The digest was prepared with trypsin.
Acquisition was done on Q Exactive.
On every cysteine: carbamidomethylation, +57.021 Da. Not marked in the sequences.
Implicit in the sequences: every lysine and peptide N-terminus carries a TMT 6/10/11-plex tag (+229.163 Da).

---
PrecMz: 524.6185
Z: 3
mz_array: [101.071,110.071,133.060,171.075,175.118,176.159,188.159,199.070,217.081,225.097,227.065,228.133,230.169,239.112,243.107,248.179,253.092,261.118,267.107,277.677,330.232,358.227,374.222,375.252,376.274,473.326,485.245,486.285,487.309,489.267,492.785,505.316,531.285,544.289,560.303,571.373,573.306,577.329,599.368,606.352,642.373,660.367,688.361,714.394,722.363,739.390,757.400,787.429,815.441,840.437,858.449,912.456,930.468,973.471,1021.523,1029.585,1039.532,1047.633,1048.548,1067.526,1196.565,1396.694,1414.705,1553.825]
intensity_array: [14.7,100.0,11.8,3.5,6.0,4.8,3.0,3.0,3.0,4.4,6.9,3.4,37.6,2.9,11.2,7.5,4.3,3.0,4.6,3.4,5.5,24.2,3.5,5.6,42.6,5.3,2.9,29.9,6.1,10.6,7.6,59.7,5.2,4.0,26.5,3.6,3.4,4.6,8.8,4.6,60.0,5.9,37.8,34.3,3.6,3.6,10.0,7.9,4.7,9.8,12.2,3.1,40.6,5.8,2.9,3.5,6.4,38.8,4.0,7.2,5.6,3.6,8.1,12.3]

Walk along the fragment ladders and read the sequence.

The precursor is at m/z 524.6185, its charge is 3+, and its neutral mass is 1570.834 Da.

Stepping through the y ions from the C-terminus, beginning from water plus a proton (19.018):
y1 376.274: +357.256 = K(+229.16)
y2 505.316: +129.042 = E
y3 642.373: +137.057 = H
y4 757.400: +115.027 = D
y5 858.449: +101.049 = T
y6 973.471: +115.022 = D
Remainder from the last y ion to MH+: 598.37 = a gap that this step does not resolve

b ions in order from the N-terminus, measured from a proton (1.007):
b1 358.227: +357.220 = Q with the terminal +229.16
b2 486.285: +128.058 = Q
b3 599.368: +113.083 = L/I
b4 714.394: +115.026 = D
b5 815.441: +101.047 = T
b6 930.468: +115.027 = D
b7 1067.526: +137.058 = H
b8 1196.565: +129.039 = E
Last b -> MH+ - H2O (whole peptide): 357.27 = K(+229.16)

Peptide matched to the spectrum: QQLDTDHEK, computed mass 1570.836 Da. The steps do not tell L from I, so the letters chosen there are not shown by the ladders.

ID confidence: 99%
Fragment assignments: 101.071 imm Q, 110.071 imm H, 199.070 int DT-H2O, 217.081 int DT, 225.097 int DH-CO, 230.169 whole tag, 239.112 int HE-CO, 253.092 int DH, 267.107 int HE, 330.232 a1, 358.227 b1, 376.274 y1, 486.285 b2, 487.309 y2-H2O, 505.316 y2, 571.373 a3, 599.368 b3, 642.373 y3, 714.394 b4, 739.390 y4-H2O, 757.400 y4, 815.441 b5, 840.437 y5-H2O, 858.449 y5, 912.456 b6-H2O, 930.468 b6, 973.471 y6, 1039.532 a7, 1067.526 b7, 1196.565 b8